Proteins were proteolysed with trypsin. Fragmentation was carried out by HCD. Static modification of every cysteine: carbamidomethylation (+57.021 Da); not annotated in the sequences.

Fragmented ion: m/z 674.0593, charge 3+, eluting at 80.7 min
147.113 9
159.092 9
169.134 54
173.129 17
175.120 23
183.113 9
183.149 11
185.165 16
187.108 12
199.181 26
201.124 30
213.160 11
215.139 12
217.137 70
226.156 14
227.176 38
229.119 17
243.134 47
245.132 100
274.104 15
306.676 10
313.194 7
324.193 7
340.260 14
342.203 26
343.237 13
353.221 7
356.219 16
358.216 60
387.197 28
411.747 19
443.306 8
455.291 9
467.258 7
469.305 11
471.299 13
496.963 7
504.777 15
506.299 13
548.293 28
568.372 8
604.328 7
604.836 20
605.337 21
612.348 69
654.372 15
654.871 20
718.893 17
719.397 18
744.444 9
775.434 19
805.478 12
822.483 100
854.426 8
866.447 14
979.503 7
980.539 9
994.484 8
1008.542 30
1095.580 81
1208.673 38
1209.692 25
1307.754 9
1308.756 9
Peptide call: LMLLLEVISGEPLPKPDR, 0.99
Molecular formula: C92H158N22O26S
Matched intensity: 81%
Backbone bonds with an ion: 12 of 17
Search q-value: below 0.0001
Observed mass: 2019.156 Da
Stretches of unproven order: L1-M2, G10-E11, P12-L13, P14-K15, P16-D17
Fragment assignments:
245.132,b2
822.483,y7
1095.580,y10
217.137,a2
612.348,y5
358.216,b3
243.134,LE internal
1208.673,y11
227.176,LL internal
201.124,IS internal
1008.542,y9
548.293,y10++
387.197,y3
199.181,LL-CO internal
342.203,LEV internal
175.120,y1
605.337,y11++ iso1
654.871,y12++ iso1
604.836,y11++
775.434,y14++
411.747,y7++
719.397,y13++ iso1
718.893,y13++
229.119,EV internal
173.129,IS-CO internal
185.165,VI-CO internal
356.219,LLE internal
274.104,SGE internal
504.777,y9++
654.372,y12++
340.260,LLL internal
226.156,PK internal
471.299,b4
215.139,LE-CO internal
213.160,VI internal
469.305,LLLE internal
306.676,y5++
183.113,IS-H2O internal
443.306,a4
324.193,LEV-H2O internal
467.258,y8-H2O++